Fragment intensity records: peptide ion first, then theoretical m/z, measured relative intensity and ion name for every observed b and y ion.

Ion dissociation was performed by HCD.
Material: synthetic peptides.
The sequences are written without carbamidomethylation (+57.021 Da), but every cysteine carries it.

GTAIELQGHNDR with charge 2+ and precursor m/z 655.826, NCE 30
159.076 (5) "b2+";
175.119 (17) "y1+";
230.114 (14) "b3+";
290.146 (4) "y2+";
343.198 (11) "b4+";
363.668 (3) "y6++";
404.189 (11) "y3+";
420.210 (10) "y7++";
454.235 (10) "b9++";
472.240 (12) "b5+";
484.731 (15) "y8++";
541.273 (31) "y9++";
576.791 (18) "y10++";
585.324 (5) "b6+";
598.269 (66) "y5+";
627.315 (5) "y11++";
713.383 (2) "b7+";
726.328 (61) "y6+";
839.412 (66) "y7+";
907.463 (3) "b9+";
968.454 (100) "y8+";
1021.506 (1) "b10+";
1081.538 (20) "y9+";
1136.533 (3) "b11+";
1152.576 (10) "y10+"

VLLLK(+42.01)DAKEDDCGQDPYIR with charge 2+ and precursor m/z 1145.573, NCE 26
175.119 (8) "y1+";
213.160 (5) "b2+";
326.244 (16) "b3+";
548.319 (100) "y4+";
724.460 (8) "b6+";
848.426 (5) "y7+";
926.413 (10) "y15++";
982.955 (17) "y16++";
1008.457 (29) "y8+";
1039.497 (25) "y17++";
1123.484 (8) "y9+";
1167.662 (6) "b10+";
1238.511 (15) "y10+";
1282.689 (24) "b11+";
1367.553 (20) "y11+";
1566.685 (6) "y13+";
1742.827 (40) "b15+"

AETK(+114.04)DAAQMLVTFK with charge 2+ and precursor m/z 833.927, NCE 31
147.113 (26) "y1+";
201.087 (26) "b2+";
294.181 (35) "y2+";
302.135 (5) "b3+";
395.229 (88) "y3+";
465.220 (4) "b8++";
494.297 (40) "y4+";
544.273 (8) "b4+";
607.381 (19) "y5+";
659.299 (10) "b5+";
683.363 (26) "y11++";
730.337 (7) "b6+";
733.887 (47) "y12++";
738.422 (18) "y6+";
801.374 (4) "b7+";
866.480 (26) "y7+";
937.518 (51) "y8+";
1008.555 (54) "y9+";
1060.473 (9) "b9+";
1123.582 (100) "y10+";
1173.557 (10) "b10+";
1272.625 (9) "b11+";
1365.719 (10) "y11+";
1466.767 (5) "y12+"

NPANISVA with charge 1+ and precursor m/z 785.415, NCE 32
212.103 (44) "b2+";
283.140 (74) "b3+";
397.183 (100) "b4+";
510.267 (43) "b5+";
597.299 (7) "b6+";
671.372 (4) "y7+"

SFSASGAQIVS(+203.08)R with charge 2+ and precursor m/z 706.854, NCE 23
175.119 (13) "y1+";
235.108 (86) "b2+";
322.140 (45) "b3+";
393.177 (25) "b4+";
465.230 (25) "y2+";
480.209 (23) "b5+";
537.230 (7) "b6+";
564.299 (28) "y3+";
589.804 (2) "y10++";
608.267 (10) "b7+";
677.383 (24) "y4+";
736.326 (11) "b8+";
805.441 (31) "y5+";
849.410 (19) "b9+";
876.479 (20) "y6+";
933.500 (69) "y7+";
948.479 (11) "b10+";
1020.532 (100) "y8+";
1091.569 (23) "y9+";
1178.601 (49) "y10+"

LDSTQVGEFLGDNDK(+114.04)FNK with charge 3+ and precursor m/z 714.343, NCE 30
147.113 (9) "y1+";
229.118 (51) "b2+";
261.156 (22) "y2+";
316.150 (9) "b3+";
325.685 (1) "y4++";
408.224 (16) "y3+";
417.198 (3) "b4+";
440.220 (2) "y6++";
497.733 (2) "y7++";
526.244 (11) "y8++";
545.257 (9) "b5+";
582.786 (12) "y9++";
644.325 (4) "b6+";
650.362 (16) "y4+";
656.320 (12) "y10++";
701.346 (2) "b7+";
720.841 (3) "y11++";
749.352 (17) "y12++";
765.389 (10) "y5+";
798.886 (15) "y13++";
830.389 (10) "b8+";
862.916 (4) "y14++";
879.432 (19) "y6+";
913.439 (4) "y15++";
956.955 (4) "y16++";
977.457 (9) "b9+";
994.459 (18) "y7+";
1014.469 (3) "y17++";
1051.480 (100) "y8+";
1147.563 (4) "b11+";
1164.564 (23) "y9+";
1311.633 (15) "y10+";
1440.675 (3) "y11+";
1497.697 (16) "y12+";
1596.765 (3) "y13+"